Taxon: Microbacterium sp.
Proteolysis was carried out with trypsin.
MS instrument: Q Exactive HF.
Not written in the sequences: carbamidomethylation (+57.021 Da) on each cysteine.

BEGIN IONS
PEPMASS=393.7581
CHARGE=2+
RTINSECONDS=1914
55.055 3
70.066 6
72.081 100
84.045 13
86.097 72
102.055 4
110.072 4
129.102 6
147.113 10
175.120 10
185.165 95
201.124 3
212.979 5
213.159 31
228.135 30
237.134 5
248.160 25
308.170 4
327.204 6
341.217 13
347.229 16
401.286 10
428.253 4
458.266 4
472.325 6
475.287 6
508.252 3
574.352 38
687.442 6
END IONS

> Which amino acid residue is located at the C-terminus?
Residue: lysine (K).

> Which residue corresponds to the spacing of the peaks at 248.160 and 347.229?
For a gap of 99.069, the match is valine (V), with residue mass 99.068.

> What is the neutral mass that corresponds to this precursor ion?
The calculation (m/z − 1.00728) × 2 returns 785.502 Da.

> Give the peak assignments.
{"147.113": "y1", "248.160": "y2", "347.229": "y3", "475.287": "y4", "574.352": "y5", "687.442": "y6", "213.159": "b2", "129.102": "y1-H2O", "185.165": "a2", "201.124": "internal-VT", "228.135": "internal-VQ", "327.204": "internal-VQV", "341.217": "internal-LVQ", "428.253": "internal-VQVT", "72.081": "Imm-V", "84.045": "Imm-Q-NH3", "86.097": "Imm-L/I"}

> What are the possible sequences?
VLVQVTK, probability 0.99

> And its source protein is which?
Ribonuclease E (MTE01_24760, A0A4Y3QN24, Microbacterium testaceum), residues 354 to 360 (not unique: other genes encoding it, 7).

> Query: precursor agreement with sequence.
Against the calculated m/z of 393.7578, the error is +0.7 ppm.

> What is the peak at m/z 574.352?
The peak at m/z 574.352 belongs to y5, i.e. the last 5 residues (VQVTK), charge 1+.

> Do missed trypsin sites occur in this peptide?
Missed sites: 0.